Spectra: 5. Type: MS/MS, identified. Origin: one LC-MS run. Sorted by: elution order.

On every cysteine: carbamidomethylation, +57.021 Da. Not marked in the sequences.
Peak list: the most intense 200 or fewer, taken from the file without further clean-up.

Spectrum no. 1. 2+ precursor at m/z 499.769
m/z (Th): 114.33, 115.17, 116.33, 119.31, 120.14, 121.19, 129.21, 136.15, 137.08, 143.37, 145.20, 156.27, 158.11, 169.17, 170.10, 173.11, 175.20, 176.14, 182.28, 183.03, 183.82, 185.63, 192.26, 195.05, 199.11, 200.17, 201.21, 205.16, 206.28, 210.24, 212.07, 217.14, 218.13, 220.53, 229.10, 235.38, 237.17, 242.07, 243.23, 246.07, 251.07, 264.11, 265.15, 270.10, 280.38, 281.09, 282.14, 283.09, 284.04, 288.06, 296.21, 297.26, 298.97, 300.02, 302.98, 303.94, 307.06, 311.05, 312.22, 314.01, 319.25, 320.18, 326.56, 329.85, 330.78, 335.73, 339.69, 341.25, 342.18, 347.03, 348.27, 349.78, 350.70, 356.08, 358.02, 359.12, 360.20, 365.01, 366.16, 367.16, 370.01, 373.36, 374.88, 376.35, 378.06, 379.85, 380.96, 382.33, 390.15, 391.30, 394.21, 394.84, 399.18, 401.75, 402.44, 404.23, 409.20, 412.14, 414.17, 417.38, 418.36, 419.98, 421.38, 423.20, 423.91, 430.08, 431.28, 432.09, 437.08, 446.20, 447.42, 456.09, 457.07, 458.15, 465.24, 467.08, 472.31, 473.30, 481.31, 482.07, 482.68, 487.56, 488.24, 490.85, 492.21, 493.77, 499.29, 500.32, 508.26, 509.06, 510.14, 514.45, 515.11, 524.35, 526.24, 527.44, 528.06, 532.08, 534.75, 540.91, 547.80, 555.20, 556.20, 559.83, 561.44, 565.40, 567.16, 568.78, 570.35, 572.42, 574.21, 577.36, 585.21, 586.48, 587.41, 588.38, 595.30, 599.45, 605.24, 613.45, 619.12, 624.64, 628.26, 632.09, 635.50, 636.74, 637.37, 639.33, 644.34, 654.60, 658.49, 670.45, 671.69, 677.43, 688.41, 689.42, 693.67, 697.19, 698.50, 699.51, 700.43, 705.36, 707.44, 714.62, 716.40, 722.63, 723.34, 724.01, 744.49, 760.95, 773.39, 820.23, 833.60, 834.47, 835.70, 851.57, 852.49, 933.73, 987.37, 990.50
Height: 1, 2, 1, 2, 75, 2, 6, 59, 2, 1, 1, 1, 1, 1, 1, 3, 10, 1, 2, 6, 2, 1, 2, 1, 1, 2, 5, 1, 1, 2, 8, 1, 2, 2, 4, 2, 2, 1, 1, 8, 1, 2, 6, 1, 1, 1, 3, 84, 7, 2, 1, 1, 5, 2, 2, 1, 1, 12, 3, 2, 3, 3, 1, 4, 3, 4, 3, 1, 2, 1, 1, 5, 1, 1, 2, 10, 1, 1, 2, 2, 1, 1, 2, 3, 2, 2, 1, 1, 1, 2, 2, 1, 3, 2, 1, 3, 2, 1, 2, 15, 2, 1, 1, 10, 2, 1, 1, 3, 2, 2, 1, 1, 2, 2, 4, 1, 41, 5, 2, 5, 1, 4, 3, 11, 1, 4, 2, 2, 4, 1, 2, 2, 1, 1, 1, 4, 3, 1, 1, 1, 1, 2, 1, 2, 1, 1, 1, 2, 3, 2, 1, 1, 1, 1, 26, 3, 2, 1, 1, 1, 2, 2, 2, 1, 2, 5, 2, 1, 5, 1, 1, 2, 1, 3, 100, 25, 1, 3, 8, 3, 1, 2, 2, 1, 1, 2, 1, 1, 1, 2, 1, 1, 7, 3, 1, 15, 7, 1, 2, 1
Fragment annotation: 175.20 -> y1+; 246.07 -> y2+; 359.12 -> y3+; 472.31 -> y4+; 587.41 -> y5+; 688.41 -> y6+; 851.57 -> y7+; 311.05 -> b2+; 229.10 -> y2-NH3+; 342.18 -> y3-NH3+; 570.35 -> y5-NH3+; 670.45 -> y6-H2O+; 417.38 -> y7-H2O++; 283.09 -> a2+; 490.85 -> precursor-H2O++; 136.15 -> imm(Y); 360.20 -> y3+ isotope; 473.30 -> y4+ isotope; 588.38 -> y5+ isotope; 689.42 -> y6+ isotope; 852.49 -> y7+ isotope
Candidate peptides:
1) FYTDLLAR 99%
Formula: C47H71N11O13
Explained intensity: 50%
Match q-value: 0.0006

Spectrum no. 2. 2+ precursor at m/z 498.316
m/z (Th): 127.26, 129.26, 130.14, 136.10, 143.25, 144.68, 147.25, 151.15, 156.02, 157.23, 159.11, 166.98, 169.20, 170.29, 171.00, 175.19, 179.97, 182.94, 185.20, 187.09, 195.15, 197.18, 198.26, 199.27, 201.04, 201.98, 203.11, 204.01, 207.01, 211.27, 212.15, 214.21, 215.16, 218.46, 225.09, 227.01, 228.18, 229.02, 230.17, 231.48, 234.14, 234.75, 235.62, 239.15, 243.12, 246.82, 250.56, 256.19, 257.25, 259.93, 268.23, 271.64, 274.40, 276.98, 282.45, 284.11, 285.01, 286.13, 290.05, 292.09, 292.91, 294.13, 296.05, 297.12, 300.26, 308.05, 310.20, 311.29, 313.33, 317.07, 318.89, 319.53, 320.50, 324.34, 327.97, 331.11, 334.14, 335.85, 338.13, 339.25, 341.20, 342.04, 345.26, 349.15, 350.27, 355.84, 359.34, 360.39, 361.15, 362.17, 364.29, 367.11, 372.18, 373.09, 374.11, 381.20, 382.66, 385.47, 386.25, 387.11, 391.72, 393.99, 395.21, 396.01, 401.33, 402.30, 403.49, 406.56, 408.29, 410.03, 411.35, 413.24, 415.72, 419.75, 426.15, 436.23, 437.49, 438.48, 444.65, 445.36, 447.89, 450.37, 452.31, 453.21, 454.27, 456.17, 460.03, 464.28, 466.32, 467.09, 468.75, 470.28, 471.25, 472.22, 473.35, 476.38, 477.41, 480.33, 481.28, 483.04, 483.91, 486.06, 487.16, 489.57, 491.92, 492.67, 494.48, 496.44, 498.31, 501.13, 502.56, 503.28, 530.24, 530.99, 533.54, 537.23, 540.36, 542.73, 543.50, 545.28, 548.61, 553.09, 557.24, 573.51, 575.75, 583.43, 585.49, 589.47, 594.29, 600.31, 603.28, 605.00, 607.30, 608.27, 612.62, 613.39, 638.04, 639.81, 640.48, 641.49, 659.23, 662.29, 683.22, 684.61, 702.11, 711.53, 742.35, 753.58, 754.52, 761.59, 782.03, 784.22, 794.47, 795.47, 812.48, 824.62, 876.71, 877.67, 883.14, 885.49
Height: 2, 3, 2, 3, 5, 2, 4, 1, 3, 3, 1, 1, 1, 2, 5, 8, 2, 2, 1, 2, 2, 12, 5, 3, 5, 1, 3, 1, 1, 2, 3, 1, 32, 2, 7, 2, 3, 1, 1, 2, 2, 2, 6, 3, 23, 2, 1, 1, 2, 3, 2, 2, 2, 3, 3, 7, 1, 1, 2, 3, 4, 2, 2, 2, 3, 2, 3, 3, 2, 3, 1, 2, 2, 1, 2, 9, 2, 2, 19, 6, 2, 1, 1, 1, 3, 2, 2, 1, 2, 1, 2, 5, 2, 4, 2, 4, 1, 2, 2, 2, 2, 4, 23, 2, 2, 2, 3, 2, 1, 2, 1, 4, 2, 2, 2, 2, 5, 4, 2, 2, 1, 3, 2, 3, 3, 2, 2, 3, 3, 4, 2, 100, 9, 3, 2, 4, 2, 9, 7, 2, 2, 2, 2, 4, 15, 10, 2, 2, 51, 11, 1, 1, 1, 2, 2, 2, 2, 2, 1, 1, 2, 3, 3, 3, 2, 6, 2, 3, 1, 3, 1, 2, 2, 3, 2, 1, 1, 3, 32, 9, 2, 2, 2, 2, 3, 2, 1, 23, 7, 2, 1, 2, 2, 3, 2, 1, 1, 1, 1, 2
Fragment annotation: 175.19 -> y1+; 470.28 -> y4+; 583.43 -> y5+; 640.48 -> y6+; 753.58 -> y7+; 243.12 -> b2+; 413.24 -> b4+; 338.13 -> b3-H2O+; 395.21 -> b4-H2O+; 215.16 -> a2+; 471.25 -> y4+ isotope; 641.49 -> y6+ isotope; 754.52 -> y7+ isotope
Candidate peptides:
1) ELLGIPVVR 99%
Formula: C46H82N12O12
Explained intensity: 36%
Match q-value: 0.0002

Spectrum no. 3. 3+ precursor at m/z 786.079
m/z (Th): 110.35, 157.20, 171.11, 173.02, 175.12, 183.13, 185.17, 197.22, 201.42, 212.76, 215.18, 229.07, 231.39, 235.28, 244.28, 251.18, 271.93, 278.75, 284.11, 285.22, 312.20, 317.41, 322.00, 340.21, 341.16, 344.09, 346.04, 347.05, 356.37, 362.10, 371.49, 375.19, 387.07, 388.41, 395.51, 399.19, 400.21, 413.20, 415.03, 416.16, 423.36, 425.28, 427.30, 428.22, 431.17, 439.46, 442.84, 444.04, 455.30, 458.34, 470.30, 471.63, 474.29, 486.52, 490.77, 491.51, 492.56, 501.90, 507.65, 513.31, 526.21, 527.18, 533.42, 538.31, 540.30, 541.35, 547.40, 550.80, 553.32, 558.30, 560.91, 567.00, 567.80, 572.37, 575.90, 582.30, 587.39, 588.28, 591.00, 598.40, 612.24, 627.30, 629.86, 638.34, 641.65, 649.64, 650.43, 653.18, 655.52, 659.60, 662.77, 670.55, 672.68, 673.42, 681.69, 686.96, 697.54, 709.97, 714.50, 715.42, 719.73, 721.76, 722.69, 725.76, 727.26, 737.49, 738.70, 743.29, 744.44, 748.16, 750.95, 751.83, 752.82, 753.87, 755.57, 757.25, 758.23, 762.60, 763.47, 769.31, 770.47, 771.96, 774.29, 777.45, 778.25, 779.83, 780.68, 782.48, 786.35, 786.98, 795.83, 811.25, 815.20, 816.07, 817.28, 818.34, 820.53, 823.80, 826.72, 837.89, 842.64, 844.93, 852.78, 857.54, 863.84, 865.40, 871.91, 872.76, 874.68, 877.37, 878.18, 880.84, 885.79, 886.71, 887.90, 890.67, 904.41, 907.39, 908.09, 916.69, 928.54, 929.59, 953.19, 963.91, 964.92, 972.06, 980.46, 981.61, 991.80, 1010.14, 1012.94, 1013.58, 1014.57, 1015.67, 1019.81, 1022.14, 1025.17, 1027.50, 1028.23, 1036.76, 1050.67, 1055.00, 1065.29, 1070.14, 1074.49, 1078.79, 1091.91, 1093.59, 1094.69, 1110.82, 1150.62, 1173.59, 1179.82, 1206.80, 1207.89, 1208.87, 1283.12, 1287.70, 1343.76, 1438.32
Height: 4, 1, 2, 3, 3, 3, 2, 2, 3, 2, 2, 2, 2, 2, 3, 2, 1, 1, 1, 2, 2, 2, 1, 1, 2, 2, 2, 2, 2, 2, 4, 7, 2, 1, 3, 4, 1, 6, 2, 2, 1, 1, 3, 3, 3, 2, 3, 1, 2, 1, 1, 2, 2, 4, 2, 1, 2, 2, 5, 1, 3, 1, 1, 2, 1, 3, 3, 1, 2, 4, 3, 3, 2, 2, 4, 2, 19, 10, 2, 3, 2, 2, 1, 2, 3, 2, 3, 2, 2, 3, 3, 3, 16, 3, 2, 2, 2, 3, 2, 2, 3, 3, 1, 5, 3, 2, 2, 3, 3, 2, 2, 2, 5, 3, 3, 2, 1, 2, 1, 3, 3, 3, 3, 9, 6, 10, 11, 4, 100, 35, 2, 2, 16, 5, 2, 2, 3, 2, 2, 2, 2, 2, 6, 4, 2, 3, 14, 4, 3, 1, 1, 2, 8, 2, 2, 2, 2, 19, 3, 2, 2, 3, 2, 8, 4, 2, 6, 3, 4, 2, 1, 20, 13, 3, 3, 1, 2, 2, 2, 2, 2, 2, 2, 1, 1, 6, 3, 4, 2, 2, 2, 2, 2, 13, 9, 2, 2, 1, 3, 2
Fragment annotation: 175.12 -> y1+; 375.19 -> y3+; 587.39 -> y5+; 815.20 -> y7+; 916.69 -> y8+; 1013.58 -> y9+; 1150.62 -> y10+; 575.90 -> y10++; 399.19 -> b3+; 553.32 -> b5+; 737.49 -> b7+; 980.46 -> b9+; 1093.59 -> b10+; 547.40 -> b10++; 1206.80 -> b11+; 1343.76 -> b12+; 672.68 -> b12++; 885.79 -> b16++; 991.80 -> b18++; 157.20 -> y1-H2O+; 110.35 -> imm(H); 588.28 -> y5+ isotope; 816.07 -> y7+ isotope; 981.61 -> b9+ isotope; 1014.57 -> y9+ isotope; 1094.69 -> b10+ isotope; 1207.89 -> b11+ isotope
Candidate peptides:
1) RIEPGALDQLLHPTIDPDAER 99%
Formula: C102H166N30O34
Explained intensity: 24%
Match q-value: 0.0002

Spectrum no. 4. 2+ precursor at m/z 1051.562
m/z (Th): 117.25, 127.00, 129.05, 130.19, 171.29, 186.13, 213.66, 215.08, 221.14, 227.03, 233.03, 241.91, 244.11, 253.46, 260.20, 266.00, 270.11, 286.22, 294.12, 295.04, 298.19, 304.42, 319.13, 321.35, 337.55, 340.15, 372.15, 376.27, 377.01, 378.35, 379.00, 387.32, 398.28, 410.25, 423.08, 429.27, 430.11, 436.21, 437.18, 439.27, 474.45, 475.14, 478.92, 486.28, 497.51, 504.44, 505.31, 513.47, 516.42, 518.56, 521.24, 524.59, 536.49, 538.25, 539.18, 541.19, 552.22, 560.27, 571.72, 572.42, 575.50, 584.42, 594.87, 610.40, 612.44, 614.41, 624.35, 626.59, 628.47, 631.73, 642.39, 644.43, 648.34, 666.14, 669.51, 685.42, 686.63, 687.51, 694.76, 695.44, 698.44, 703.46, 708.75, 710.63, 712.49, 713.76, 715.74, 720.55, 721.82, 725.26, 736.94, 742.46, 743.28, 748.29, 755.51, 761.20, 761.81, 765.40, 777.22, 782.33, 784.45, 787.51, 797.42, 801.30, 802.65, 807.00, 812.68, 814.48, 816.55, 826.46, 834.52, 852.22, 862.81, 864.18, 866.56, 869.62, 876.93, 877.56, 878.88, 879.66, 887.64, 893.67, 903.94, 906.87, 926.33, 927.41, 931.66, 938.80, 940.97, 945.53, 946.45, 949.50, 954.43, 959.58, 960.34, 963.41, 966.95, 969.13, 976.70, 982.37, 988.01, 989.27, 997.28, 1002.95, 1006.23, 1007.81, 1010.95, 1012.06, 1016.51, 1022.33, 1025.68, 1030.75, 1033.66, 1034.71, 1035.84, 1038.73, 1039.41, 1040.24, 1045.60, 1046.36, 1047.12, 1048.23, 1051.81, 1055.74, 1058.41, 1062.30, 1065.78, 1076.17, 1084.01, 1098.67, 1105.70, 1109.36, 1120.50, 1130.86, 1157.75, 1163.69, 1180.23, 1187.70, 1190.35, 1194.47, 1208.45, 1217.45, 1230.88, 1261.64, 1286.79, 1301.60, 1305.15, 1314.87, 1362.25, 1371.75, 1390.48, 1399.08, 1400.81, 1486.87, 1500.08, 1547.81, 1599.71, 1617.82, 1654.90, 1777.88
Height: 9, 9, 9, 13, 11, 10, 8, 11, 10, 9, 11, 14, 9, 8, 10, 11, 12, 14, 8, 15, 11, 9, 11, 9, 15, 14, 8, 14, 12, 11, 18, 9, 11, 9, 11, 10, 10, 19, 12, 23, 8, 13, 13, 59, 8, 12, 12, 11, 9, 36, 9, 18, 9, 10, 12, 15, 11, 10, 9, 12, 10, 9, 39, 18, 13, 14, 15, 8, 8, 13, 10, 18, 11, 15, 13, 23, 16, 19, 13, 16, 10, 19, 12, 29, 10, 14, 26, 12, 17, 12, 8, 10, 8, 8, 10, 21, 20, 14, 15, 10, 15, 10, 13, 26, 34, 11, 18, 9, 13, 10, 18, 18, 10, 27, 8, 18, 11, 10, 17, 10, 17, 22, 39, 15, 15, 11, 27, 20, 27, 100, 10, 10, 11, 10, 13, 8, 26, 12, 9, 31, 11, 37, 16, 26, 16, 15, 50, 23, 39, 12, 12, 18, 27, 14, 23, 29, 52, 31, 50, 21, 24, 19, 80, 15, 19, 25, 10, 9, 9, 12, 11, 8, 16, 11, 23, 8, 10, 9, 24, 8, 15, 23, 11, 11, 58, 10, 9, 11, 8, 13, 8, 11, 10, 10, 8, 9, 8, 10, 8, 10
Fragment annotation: 260.20 -> y2+; 486.28 -> y4+; 720.55 -> y6+; 945.53 -> y9+; 1187.70 -> y11+; 1286.79 -> y12+; 1486.87 -> y14+; 171.29 -> b2+; 703.46 -> b8+; 816.55 -> b9+; 1157.75 -> b12+; 372.15 -> y3-NH3+; 685.42 -> b8-H2O+; 946.45 -> y9+ isotope
Candidate peptides:
1) LGGGAM[Oxidation]LSIVELPAGAYPELK 85%
2) another sequence or form 15%
Formula: C95H156N22O29S
Explained intensity: 11%
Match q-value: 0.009

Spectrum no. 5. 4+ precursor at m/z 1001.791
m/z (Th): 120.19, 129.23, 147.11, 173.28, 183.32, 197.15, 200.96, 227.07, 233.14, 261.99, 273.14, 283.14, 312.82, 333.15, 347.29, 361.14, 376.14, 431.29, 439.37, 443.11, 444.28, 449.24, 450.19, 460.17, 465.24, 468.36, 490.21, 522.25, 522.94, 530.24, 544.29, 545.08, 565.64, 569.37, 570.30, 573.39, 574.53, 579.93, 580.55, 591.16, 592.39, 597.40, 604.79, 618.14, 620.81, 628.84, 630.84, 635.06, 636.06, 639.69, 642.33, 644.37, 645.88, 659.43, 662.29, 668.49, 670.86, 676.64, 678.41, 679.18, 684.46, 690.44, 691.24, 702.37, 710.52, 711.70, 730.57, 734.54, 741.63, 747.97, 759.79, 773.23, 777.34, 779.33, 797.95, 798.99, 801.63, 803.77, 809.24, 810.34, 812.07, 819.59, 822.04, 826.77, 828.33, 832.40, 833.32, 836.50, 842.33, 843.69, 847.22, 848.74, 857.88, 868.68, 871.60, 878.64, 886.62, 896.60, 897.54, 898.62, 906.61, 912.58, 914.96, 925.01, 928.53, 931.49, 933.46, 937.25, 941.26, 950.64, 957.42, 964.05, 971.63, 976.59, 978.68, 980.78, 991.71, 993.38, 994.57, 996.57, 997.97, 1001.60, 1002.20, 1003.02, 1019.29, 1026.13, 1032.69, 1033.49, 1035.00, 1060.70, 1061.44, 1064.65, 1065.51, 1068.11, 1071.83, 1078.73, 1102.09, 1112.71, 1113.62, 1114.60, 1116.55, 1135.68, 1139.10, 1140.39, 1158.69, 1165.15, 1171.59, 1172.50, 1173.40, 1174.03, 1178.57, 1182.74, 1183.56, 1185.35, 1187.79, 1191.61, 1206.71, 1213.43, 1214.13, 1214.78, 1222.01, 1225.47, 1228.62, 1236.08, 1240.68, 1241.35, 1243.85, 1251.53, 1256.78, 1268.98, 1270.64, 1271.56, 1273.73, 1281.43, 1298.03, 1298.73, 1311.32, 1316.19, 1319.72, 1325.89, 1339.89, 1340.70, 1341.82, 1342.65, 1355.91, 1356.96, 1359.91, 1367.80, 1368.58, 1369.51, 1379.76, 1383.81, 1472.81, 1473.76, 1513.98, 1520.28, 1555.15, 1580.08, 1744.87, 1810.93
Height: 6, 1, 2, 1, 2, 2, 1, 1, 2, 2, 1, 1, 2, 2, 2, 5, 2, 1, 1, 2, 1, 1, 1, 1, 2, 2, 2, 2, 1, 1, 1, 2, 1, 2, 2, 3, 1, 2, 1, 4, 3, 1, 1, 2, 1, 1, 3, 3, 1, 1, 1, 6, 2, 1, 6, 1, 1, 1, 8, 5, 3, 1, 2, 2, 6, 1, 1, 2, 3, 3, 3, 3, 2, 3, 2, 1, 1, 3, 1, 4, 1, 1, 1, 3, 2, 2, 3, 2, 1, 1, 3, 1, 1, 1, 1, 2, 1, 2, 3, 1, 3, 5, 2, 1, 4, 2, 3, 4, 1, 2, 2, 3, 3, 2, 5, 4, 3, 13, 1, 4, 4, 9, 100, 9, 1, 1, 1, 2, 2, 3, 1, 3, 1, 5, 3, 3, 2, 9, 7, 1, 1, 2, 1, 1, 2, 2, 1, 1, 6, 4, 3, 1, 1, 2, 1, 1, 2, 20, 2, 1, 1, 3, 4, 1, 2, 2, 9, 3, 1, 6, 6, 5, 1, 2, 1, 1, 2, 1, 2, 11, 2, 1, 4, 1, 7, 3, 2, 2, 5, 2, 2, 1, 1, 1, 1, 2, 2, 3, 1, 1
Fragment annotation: 147.11 -> y1+; 361.14 -> y3+; 573.39 -> y5+; 896.60 -> y8+; 1355.91 -> y12+; 678.41 -> y12++; 1064.65 -> y19++; 1213.43 -> y22++; 1068.11 -> y29+++; 931.49 -> b9+; 1060.70 -> b10+; 1270.64 -> b12+; 1268.98 -> b24++; 1555.15 -> b29++; 233.14 -> a2+; 120.19 -> imm(F); 574.53 -> y5+ isotope; 1271.56 -> b12+ isotope; 1356.96 -> y12+ isotope
Candidate peptides:
1) IFAGVDVTKEPIPVLPTVHYNMGGIPTNFHGEVLTLK 99%
Formula: C186H291N45O51S
Explained intensity: 15%
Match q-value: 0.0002

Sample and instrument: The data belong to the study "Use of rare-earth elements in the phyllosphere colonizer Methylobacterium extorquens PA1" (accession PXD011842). The sample comes from Methylorubrum extorquens PA1. The digesting enzyme was trypsin. Which instrument and fragmentation? Orbitrap Fusion and HCD. MS2 resolution: low (0.5 m/z tolerance).